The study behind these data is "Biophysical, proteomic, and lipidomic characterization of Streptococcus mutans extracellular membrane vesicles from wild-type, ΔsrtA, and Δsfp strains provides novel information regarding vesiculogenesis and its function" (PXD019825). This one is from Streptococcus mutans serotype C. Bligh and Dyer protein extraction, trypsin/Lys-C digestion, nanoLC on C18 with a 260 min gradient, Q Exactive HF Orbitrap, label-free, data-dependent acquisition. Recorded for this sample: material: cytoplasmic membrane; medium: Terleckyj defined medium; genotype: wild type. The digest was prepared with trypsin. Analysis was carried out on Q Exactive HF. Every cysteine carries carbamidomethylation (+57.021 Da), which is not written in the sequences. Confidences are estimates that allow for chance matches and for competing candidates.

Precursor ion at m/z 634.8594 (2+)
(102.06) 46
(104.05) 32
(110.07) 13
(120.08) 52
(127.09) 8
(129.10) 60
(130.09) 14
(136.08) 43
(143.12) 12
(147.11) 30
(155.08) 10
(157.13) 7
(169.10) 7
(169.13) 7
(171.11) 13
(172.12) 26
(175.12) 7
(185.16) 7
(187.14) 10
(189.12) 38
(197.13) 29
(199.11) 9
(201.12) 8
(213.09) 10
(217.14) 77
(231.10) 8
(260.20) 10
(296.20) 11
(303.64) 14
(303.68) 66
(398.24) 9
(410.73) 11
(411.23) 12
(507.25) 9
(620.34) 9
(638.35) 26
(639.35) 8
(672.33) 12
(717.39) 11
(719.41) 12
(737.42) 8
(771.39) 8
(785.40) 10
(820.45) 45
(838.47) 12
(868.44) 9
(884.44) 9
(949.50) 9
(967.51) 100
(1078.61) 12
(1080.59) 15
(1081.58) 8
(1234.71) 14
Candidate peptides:
#1 VPVPTGSVTELVA (confidence 0.99)
Modified residues: none
Cleavages seen: 7 of 12
Protein: Glyceraldehyde-3-phosphate dehydrogenase (gapC, Q8DVV3)
Location: 237-249
Protein's organism: Streptococcus mutans
Measured neutral mass: 1267.704 Da
Cleavage: one end was not made by the enzyme
What each peak is: 189.12 (y2) | 197.13 (b2) | 296.20 (b3) | 638.35 (b7) | 737.42 (b8) | 838.47 (b9) | 967.51 (b10) | 1080.59 (b11) | 171.11 (y2-18) | 620.34 (b7-18) | 719.41 (b8-18) | 820.45 (b9-18) | 949.50 (b10-18) | 169.13 (a2) | 102.06 (imm. E)